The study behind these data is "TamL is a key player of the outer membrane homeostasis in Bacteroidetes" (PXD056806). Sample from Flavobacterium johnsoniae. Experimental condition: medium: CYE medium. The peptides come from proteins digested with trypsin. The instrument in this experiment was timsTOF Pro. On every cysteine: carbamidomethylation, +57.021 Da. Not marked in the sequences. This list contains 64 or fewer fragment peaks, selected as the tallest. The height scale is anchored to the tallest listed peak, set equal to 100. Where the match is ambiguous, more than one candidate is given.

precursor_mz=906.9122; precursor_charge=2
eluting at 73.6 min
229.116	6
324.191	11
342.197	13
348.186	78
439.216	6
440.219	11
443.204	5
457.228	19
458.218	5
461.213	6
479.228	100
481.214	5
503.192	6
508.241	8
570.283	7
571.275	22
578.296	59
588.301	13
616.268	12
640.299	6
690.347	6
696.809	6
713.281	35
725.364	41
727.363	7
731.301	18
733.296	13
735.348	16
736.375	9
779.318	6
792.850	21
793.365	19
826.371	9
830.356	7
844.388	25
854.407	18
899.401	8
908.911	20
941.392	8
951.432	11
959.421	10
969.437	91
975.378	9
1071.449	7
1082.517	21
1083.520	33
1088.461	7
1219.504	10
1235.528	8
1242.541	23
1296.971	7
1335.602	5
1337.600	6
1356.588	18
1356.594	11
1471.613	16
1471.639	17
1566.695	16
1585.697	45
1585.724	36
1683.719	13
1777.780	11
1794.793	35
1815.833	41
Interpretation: EVLDNCIDEFVMGSGK [almost certain]
Mods: only the fixed ones
Precursor mass error: +1.6 ppm
Intensity explained: 60%
Backbone bonds with an ion: 11 of 15
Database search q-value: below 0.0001
Measured neutral mass: 1811.810 Da
Residues the ladder does not order: E1-V2, G13-K16
Annotated peaks: [(348.186, "y4"), (479.228, "y5 +M"), (578.296, "y6 +V"), (725.364, "y7 +F"), (854.407, "y8 +E"), (969.437, "y9 +D"), (1082.517, "y10 +I"), (1242.541, "y11 +C"), (1356.594, "y12 +N"), (1471.613, "y13 +D"), (792.850, "y14++ +L"), (229.116, "b2 +EV"), (342.197, "b3 +L"), (457.228, "b4 +D"), (571.275, "b5 +N"), (731.301, "b6 +C"), (844.388, "b7 +I"), (959.421, "b8 +D"), (1088.461, "b9 +E"), (1235.528, "b10 +F"), (461.213, "y5-H2O"), (951.432, "y9-H2O"), (1566.695, "y14-H2O"), (324.191, "b3-H2O"), (439.216, "b4-H2O"), (713.281, "b6-H2O"), (826.371, "b7-H2O"), (941.392, "b8-H2O"), (503.192, "internal-LDNC")]